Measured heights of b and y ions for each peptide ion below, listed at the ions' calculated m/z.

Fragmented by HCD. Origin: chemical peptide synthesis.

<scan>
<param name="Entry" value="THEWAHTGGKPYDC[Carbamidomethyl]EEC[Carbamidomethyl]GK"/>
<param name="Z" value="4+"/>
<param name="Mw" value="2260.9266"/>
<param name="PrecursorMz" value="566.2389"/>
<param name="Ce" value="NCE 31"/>
<moz>675.281 239.114 750.808 381.670 625.273 147.113 1157.424 700.284 782.281 546.561 204.134 364.165 579.216 632.266 720.967 570.240 897.308 762.332 493.208 489.215</moz>
<rel>100 98 68 46 36 35 34 33 29 25 23 21 19 18 17 16 16 15 14 13</rel>
<ann>"y17^3+" "b2" "y13^2+" "b6^2+" "b5" "y1" "y9" "y12^2+" "y6" "y14^3+" "y2" "y3" "y9^2+" "y16^3+" "y18^3+" "y15^3+" "y7" "b6" "y4" "b9^2+"</ann>
</scan>

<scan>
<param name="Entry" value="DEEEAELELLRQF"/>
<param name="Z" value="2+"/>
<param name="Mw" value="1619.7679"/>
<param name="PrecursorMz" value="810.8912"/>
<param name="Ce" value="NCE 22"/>
<moz>450.246 294.145 805.457 563.330 664.322 676.414 1327.638 918.541 703.242 1058.452 816.326 945.368 1047.583 503.162 574.199 728.352 374.119 245.077 1171.536 1118.620 688.856 1247.663 166.086 1376.706 624.335 1455.696</moz>
<rel>100 56 48 46 46 41 39 35 34 32 30 29 29 28 25 24 23 22 21 21 9 7 5 2 1 1</rel>
<ann>"y3" "y2" "y6" "y4" "b11^2+" "y5" "b11" "y7" "b6" "b9" "b7" "b8" "y8" "b4" "b5" "b12^2+" "b3" "b2" "b10" "y9" "y11^2+" "y10" "y1" "y11" "y10^2+" "b12"</ann>
</scan>

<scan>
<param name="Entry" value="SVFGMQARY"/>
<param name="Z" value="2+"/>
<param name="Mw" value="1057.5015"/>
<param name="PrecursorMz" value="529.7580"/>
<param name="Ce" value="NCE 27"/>
<moz>872.408 725.340 436.708 182.081 187.108 537.278 668.318 409.219 334.663 391.198 334.176 338.182</moz>
<rel>100 60 47 40 39 20 15 9 5 5 5 3</rel>
<ann>"y7" "y6" "y7^2+" "y1" "b2" "y4" "y5" "y3" "y5^2+" "b4" "b3" "y2"</ann>
</scan>

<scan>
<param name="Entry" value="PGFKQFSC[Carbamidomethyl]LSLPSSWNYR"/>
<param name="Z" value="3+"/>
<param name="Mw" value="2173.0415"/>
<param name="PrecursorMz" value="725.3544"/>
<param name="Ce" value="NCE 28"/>
<moz>909.421 455.214 725.363 576.779 812.369 1109.537 1265.635 1022.505 633.321 511.756 533.263 1152.551 476.721 638.305 792.404 558.303 952.435 705.372 175.119 1065.519 430.245 452.225 302.150 155.081 1222.621 396.706</moz>
<rel>100 48 28 13 12 9 8 7 6 6 5 5 4 4 3 3 3 2 2 2 2 2 2 2 1 1</rel>
<ann>"y7" "y7^2+" "b13^2+" "b10^2+" "y6" "y9" "b11" "y8" "b11^2+" "y8^2+" "b9^2+" "b10" "b8^2+" "y4" "b7" "b5" "b8" "b6" "y1" "b9" "b4" "y3" "b3" "b2" "y10" "b7^2+"</ann>
</scan>

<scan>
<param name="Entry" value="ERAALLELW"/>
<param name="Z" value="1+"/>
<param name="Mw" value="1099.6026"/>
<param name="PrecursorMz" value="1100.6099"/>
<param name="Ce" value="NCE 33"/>
<moz>783.436 971.567 896.520 286.151 654.393 541.309 357.188 318.181 205.097 428.225 560.308</moz>
<rel>100 71 46 22 19 12 11 11 9 8 3</rel>
<ann>"b7" "y8" "b8" "b2" "b6" "b5" "b3" "y2" "y1" "b4" "y4"</ann>
</scan>

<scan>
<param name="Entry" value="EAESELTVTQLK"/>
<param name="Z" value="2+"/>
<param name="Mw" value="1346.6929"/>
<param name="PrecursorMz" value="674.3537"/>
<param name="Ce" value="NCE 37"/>
<moz>489.303 689.419 802.503 201.087 588.372 260.197 1018.578 388.255 147.113 931.546 330.130 1147.620 417.162 546.204 1218.658</moz>
<rel>100 84 58 53 44 36 31 23 20 18 10 7 6 3 1</rel>
<ann>"y4" "y6" "y7" "b2" "y5" "y2" "y9" "y3" "y1" "y8" "b3" "y10" "b4" "b5" "y11"</ann>
</scan>

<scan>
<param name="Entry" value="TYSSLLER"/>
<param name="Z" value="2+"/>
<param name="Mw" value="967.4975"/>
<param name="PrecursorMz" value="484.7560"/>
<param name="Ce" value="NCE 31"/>
<moz>704.394 617.362 265.118 530.330 417.246 175.119 867.457 304.162 352.150 434.232 265.668</moz>
<rel>100 17 15 13 10 9 6 3 2 1 1</rel>
<ann>"y6" "y5" "b2" "y4" "y3" "y1" "y7" "y2" "b3" "y7^2+" "y4^2+"</ann>
</scan>

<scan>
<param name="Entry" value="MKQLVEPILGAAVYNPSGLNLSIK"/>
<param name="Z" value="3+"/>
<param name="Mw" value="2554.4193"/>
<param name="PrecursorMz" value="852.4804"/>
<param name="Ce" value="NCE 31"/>
<moz>928.546 1042.589 1205.652 464.777 1251.713 831.493 744.461 600.354 939.533 555.323 729.396 626.360 574.356 347.229 590.842 147.113 1350.781 1304.721 1109.639 1052.617 388.201 460.313 501.285 1180.676 260.197 470.270 413.728 260.143 826.449 1375.758 1503.817 521.798 687.440 526.812 978.544</moz>
<rel>100 35 34 26 18 16 15 15 15 15 14 12 12 10 9 9 8 7 7 7 6 6 6 5 5 5 5 5 4 4 3 3 2 2 2</rel>
<ann>"y9" "y10" "y11" "y9^2+" "b12" "y8" "y7" "b5" "b8" "b10^2+" "b6" "b12^2+" "y5" "y3" "b11^2+" "y1" "b13" "y12" "b10" "b9" "b3" "y4" "b4" "b11" "y2" "b8^2+" "b7^2+" "b2" "b7" "y13" "y15" "y10^2+" "y6" "b9^2+" "y19^2+"</ann>
</scan>

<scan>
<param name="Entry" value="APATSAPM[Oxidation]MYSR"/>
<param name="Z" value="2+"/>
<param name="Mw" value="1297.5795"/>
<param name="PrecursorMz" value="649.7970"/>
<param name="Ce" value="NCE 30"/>
<moz>800.343 169.097 958.412 1059.460 1130.497 614.278 240.134 871.380 1037.443 341.182 428.214 175.119 499.251 400.675 262.151 425.214 556.255</moz>
<rel>100 71 64 57 55 42 32 30 27 23 14 13 13 6 5 3 3</rel>
<ann>"y6" "b2" "y8" "y9" "y10" "y11^2+" "b3" "y7" "b10" "b4" "b5" "y1" "b6" "y6^2+" "y2" "y3" "y4"</ann>
</scan>

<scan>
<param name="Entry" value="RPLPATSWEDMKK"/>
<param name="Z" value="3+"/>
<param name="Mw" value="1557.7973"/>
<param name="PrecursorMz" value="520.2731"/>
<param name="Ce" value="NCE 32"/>
<moz>521.275 535.335 367.245 650.318 723.415 836.397 923.429 636.383 147.113 406.248 462.218 254.161 275.208 418.702 232.653 1024.477 909.494 512.742 318.695 1153.564 268.171 596.787 1095.514 1284.604</moz>
<rel>100 55 51 38 33 28 24 23 16 16 12 11 11 9 9 8 6 5 4 3 2 2 1 1</rel>
<ann>"y4" "b5" "b3" "y5" "b7" "y6" "y7" "b6" "y1" "y3" "y7^2+" "b2" "y2" "y6^2+" "b4^2+" "y8" "b8" "y8^2+" "b6^2+" "b10" "b5^2+" "y10^2+" "y9" "b11"</ann>
</scan>

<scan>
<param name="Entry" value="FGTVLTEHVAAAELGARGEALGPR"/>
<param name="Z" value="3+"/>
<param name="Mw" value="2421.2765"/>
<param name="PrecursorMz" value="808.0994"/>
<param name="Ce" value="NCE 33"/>
<moz>953.000 837.955 719.892 1009.543 902.477 720.380 769.426 306.145 548.815 684.373 205.097 1059.077 513.314 175.119 885.446 405.213 699.378 648.855 984.515 329.193 492.273 1109.601 1138.111 1055.552 991.010 613.336 619.345 442.277 983.538</moz>
<rel>100 77 67 67 52 50 49 37 16 14 14 11 10 8 8 7 7 6 4 4 4 3 3 2 2 2 2 2 2</rel>
<ann>"y19^2+" "y17^2+" "y15^2+" "y20^2+" "y18^2+" "b14^2+" "y16^2+" "b3" "y11^2+" "y14^2+" "b2" "y21^2+" "y5" "y1" "b8" "b4" "y7" "y13^2+" "b9" "y3" "y10^2+" "y22^2+" "y23^2+" "b10" "b20^2+" "y12^2+" "b6" "y4" "y10"</ann>
</scan>

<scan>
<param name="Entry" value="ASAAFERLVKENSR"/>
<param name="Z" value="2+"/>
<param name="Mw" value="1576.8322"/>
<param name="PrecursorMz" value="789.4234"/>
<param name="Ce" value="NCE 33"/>
<moz>376.194 175.119 501.296 845.484 732.400 301.151 1202.653 633.331 230.114 733.363 1073.610 945.515 710.389 505.237 159.076 702.367 262.151 601.830 639.352</moz>
<rel>100 93 89 68 61 48 47 45 43 41 40 35 26 22 21 21 18 12 11</rel>
<ann>"y3" "y1" "y8^2+" "y7" "y6" "b4" "b11" "y5" "b3" "b7" "b10" "b9" "y12^2+" "y4" "b2" "b13^2+" "y2" "b11^2+" "y10^2+"</ann>
</scan>